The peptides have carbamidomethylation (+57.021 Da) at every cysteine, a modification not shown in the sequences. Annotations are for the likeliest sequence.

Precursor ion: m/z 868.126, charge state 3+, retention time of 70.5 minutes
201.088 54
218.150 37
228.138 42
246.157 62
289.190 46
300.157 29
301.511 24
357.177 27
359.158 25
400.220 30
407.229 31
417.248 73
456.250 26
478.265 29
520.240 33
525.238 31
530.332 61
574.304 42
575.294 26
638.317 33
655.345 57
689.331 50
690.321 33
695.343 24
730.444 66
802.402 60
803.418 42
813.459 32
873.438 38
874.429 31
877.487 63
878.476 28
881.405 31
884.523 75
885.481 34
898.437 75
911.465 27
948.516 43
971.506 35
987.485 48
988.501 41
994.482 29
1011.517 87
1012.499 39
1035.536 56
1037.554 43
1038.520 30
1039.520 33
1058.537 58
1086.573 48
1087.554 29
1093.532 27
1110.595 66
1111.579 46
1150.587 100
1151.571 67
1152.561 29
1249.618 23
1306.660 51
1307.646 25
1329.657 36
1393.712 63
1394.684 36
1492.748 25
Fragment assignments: 218.15 [y2 +AK], 289.19 [y3 +A], 417.25 [y4 +Q], 530.33 [y5 +I], 730.44 [y7 +SL], 877.49 [y8 +M(+15.99)], 948.52 [y9 +A], 1035.54 [y10 +S], 1150.59 [y11 +D], 1306.66 [y13 +GV], 1393.71 [y14 +S], 1492.75 [y15 +V], 201.09 [b2 +AE], 300.16 [b3 +V], 655.35 [b6 +QNL], 898.44 [b9 +GGE], 1011.52 [b10 +L], 1110.60 [b11 +V], 400.22 [y4-NH3], 884.52 [y9-CH4SO], 525.24 [b5-NH3], 638.32 [b6-NH3], 695.34 [b7-NH3], 881.41 [b9-NH3], 994.48 [b10-NH3], 1093.53 [b11-NH3], 228.14 [int. VQ], 357.18 [int. EVQ], 359.16 [int. SGVD]
Top hit: AEVQNLGGELVVSGVDSAM(+15.99)SLIQAAK - high, 99%
Elemental formula: C110H188N30O40S | Theoretical neutral mass: 2601.3320 Da | Explained intensity: 52% | Bond coverage: 17 of 25 | Taxon: Homo sapiens | Neutral mass: 2601.356 Da

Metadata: Source organism: Homo sapiens. Conditions of this sample: material: kidney biopsy, formalin-fixed paraffin-embedded; clinical group: focal segmental glomerulosclerosis (children). Protein cleavage by trypsin. Tandem mass spectra were obtained on Q Exactive HF by means of HCD fragmentation.